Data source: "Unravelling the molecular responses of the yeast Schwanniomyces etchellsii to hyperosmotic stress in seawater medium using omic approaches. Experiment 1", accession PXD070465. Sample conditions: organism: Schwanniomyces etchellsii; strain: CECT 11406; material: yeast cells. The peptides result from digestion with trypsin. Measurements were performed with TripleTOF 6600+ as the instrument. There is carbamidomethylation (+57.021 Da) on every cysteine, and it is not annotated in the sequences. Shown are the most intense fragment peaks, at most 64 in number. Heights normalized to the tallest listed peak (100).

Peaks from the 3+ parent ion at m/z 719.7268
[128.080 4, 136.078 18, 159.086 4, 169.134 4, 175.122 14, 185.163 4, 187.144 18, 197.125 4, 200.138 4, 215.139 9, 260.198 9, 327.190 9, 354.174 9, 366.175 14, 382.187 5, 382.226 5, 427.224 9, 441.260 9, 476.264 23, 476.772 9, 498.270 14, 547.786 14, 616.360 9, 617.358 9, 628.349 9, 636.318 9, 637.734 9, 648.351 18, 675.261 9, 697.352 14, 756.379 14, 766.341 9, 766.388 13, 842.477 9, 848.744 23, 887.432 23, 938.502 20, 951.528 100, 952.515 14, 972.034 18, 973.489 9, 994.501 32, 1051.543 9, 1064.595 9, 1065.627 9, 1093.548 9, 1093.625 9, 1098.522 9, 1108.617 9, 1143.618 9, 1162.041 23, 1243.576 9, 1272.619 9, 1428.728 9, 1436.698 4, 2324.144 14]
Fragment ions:
| m/z | ion |
|---|---|
| 616.360 | y6 |
| 951.528 | y9 +PTH |
| 476.264 | y9^2 |
| 1064.595 | y10 +L |
| 972.034 | y17^2 |
| 648.351 | y17^3 |
| 215.139 | b2 +TI |
| 766.388 | b6 |
| 994.501 | b8 +VE |
| 1093.548 | b9 +V |
| 197.125 | b2-18 |
| 187.144 | a2 |
| 366.175 | int. IHD |
Candidate peptides:
1. TIHDLWVEVLPTHPATISK - probable, 90%
Mods: none; Formula: C100H157N25O28; Share of listed intensity explained: 38%; Backbone bonds with an ion: 6 of 18; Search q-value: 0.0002; Neutral mass: 2156.159 Da; Stretches of unproven order: T1-I2, H3-W6, V7-E8, P11-H13, P14-K19